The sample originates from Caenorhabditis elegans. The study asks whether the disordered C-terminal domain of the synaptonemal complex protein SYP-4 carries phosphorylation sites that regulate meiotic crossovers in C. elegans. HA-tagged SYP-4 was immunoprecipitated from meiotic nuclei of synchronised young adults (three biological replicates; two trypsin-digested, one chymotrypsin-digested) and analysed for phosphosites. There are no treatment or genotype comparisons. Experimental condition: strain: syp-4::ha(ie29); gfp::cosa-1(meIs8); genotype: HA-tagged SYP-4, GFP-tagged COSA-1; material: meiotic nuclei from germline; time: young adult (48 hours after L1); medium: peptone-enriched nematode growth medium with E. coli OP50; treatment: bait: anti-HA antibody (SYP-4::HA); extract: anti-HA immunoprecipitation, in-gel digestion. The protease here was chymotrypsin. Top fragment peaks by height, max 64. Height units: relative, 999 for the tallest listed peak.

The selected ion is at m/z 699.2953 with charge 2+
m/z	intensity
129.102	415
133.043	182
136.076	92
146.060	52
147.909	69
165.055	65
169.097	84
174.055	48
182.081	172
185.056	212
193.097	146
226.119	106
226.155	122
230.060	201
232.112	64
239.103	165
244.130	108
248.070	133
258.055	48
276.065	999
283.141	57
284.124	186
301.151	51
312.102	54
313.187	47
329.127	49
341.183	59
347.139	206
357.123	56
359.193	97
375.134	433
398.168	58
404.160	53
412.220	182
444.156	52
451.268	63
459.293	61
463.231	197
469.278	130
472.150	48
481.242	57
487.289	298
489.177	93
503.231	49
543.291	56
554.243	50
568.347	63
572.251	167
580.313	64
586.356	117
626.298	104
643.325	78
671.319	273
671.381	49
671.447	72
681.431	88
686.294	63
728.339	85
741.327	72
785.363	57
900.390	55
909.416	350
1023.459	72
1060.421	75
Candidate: C[Carbamidomethyl]DVNPADKC[Carbamidomethyl]VGY
Confidence: very strong, 99%
Modifications: carbamidomethylation on C1 and carbamidomethylation on C9; Elemental formula: C57H88N16O21S2; Precursor error: +0.7 ppm; Matched intensity: 56%; From protein: Fungal lipase-type domain-containing protein (CELE_T21H3.1, H2KZV5); Protein positions: 78-89; Taxon: Caenorhabditis elegans; Observed mass: 1396.576 Da; Residues whose order the peaks leave open: C1-D2, P5-A6
Explained peaks: 133.043 [a1] | 136.076 [imm Y] | 169.097 [internal PA] | 182.081 [y1] | 239.103 [y2] | 244.130 [internal DK] | 248.070 [a2] | 258.055 [b2-H2O] | 276.065 [b2] | 283.141 [internal NPA] | 284.124 [internal PAD] | 347.139 [a3] | 357.123 [b3-H2O] | 375.134 [b3] | 398.168 [y7-NH3 2+] | 404.160 [internal DKC[Carbamidomethyl]] | 412.220 [internal PADK] | 472.150 [b4-NH3] | 489.177 [b4] | 503.231 [y9-H2O 2+] | 572.251 [internal PADKC[Carbamidomethyl]] | 626.298 [y5] | 671.319 [internal PADKC[Carbamidomethyl]V] | 741.327 [y6] | 900.390 [b8] | 909.416 [y8] | 1023.459 [y9] | 1060.421 [b9]